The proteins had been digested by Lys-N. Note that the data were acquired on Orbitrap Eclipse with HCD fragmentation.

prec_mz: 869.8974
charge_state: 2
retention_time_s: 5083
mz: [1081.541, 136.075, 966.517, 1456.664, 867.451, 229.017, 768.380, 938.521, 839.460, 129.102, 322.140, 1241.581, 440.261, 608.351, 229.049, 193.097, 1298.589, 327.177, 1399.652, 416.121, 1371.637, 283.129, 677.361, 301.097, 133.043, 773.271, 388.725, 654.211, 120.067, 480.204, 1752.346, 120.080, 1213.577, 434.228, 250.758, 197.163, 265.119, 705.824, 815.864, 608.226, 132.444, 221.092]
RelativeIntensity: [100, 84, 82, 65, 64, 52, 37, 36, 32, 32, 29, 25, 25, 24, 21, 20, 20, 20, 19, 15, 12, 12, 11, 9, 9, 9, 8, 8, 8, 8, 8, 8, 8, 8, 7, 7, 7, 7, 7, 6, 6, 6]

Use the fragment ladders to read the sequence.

The precursor, m/z 869.8974 with charge state 2+, has neutral mass 1737.780 Da.

y series from the C-terminal end, starting value H2O + H+ (19.018):
y1 120.067: +101.049 = T
y2 283.129: +163.062 = Y
y 773.271: +490.142 = a stretch that the mass alone does not identify
Last y -> MH+ (whole peptide): 965.52 = a stretch that the mass alone does not identify

Stepping through the b ions from the N-terminus, beginning from a proton (1.007):
b 327.177: +326.170 = a stretch that the mass alone does not identify
b 440.261: +113.084 = L/I
b 608.351: +168.090 = a gap that may be A + P (this step gives no order)
b 768.380: +160.029 = C(+57.02)
b 867.451: +99.071 = V
b 966.517: +99.066 = V
b 1081.541: +115.024 = D
b 1241.581: +160.040 = C(+57.02)
b 1298.589: +57.008 = G
b 1399.652: +101.063 = T
b 1456.664: +57.012 = G
Interval from the last b ion to the full peptide (MH+ less H2O): 264.11 = a gap that may be T + Y (this step gives no order)

These steps get as far as <gap 326.170>L<gap 168.090>C[+57.0215]VVDC[+57.0215]GTGYT, leaving the gaps open. Any L could be I.

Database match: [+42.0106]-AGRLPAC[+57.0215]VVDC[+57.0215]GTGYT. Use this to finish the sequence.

[+42.0106]-AGR weighs 326.170, for the gap of 326.170.
PA weighs 168.090, for the gap of 168.090.
Calculated mass 1737.781 Da; observed 1737.780 Da.

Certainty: 99%
Marked peaks: 120.067 [y1], 283.129 [y2], 773.271 [y7], 327.177 [b3], 440.261 [b4], 608.351 [b6], 768.380 [b7], 867.451 [b8], 434.228 [b8^2], 966.517 [b9], 1081.541 [b10], 1241.581 [b11], 1298.589 [b12], 1399.652 [b13], 1456.664 [b14], 265.119 [y2-18], 322.140 [y3-18], 480.204 [y5-18], 839.460 [a8], 938.521 [a9], 1213.577 [a11], 193.097 [internal GY-28], 221.092 [internal GY], 133.043 [C(cam) immonium], 136.075 [Y immonium]